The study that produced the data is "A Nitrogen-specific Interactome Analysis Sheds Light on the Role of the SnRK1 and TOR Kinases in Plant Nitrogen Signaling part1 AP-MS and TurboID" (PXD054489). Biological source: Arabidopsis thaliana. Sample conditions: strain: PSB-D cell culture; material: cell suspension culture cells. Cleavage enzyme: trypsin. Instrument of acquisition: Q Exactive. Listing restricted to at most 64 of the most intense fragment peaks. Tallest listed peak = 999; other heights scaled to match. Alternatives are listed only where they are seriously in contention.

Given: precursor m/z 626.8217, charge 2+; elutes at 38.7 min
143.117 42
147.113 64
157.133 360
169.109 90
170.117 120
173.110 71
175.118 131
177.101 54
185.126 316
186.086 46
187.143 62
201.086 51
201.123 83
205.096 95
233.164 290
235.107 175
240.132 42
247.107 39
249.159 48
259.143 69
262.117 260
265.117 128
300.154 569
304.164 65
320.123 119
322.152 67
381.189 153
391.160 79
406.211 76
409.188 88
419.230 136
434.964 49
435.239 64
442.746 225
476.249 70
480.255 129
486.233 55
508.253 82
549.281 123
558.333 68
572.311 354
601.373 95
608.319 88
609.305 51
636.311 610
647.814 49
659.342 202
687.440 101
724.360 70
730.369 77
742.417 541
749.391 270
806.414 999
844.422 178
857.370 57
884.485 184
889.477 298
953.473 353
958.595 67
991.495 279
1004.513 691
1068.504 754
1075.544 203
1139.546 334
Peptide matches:
1) IADFGLSNIM(ox)R [near certain, 99%]
Modifications: oxidation on M10
Formula: C54H89N15O17S
Bonds covered: 10 of 10
Neutral mass: 1251.629 Da
Annotated peaks: 806.414 -> y7 | 1068.504 -> y9 | 1004.513 -> y9-CH4SO | 636.311 -> y5 | 300.154 -> b3 | 742.417 -> y7-CH4SO | 157.133 -> a2 | 572.311 -> y5-CH4SO | 953.473 -> y8 | 1139.546 -> y10 | 185.126 -> b2 | 749.391 -> y6 | 1075.544 -> y10-CH4SO | 175.118 -> y1 | 549.281 -> y4 | 320.123 -> internal DFG | 205.096 -> internal FG | 201.123 -> internal LS | 391.160 -> internal ADFG | 322.152 -> y2 | 435.239 -> y3 | 486.233 -> b5-H2O | 177.101 -> internal FG-CO